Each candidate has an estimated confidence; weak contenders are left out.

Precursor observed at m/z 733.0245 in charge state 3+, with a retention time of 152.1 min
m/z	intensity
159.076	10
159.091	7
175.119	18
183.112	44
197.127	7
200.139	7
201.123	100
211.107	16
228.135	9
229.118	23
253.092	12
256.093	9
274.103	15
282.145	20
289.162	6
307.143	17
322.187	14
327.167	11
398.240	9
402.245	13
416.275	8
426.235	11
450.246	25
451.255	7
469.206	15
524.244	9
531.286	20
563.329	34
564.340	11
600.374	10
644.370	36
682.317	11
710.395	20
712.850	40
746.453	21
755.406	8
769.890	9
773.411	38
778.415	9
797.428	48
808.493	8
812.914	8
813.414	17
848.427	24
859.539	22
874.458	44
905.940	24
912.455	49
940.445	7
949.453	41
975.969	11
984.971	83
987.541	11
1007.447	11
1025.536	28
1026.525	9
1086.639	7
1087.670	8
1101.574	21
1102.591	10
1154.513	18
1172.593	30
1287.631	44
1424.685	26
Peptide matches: {"EVASDASLHDFLDSFLQFR": 0.99}
Modified residues: none; Mass error: +1.3 ppm; Share of listed intensity explained: 61%; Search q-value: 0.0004; Precursor neutral mass: 2196.052 Da
Peak assignments: internal-AS at 159.076, y1 at 175.119, a2 at 201.123, b2-H2O at 211.107, b2 at 229.118, internal-HD at 253.092, internal-ASD-H2O at 256.093, internal-ASD at 274.103, b3-H2O at 282.145, y2 at 322.187, y3 at 450.246, y4 at 563.329, y5 at 710.395, y11++ at 712.850, y6 at 797.428, y13++ at 812.914, y14++ at 848.427, y15++ at 905.940, y7 at 912.455, y16-H2O++ at 940.445, y16++ at 949.453, y17-H2O++ at 975.969, y17++ at 984.971, b10-H2O at 1007.447, y8 at 1025.536, b11-H2O at 1154.513, y9 at 1172.593, y10 at 1287.631, y11 at 1424.685

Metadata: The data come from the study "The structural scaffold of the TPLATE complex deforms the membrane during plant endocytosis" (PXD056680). Organism(s): Arabidopsis thaliana. Enzyme used for proteolysis: trypsin.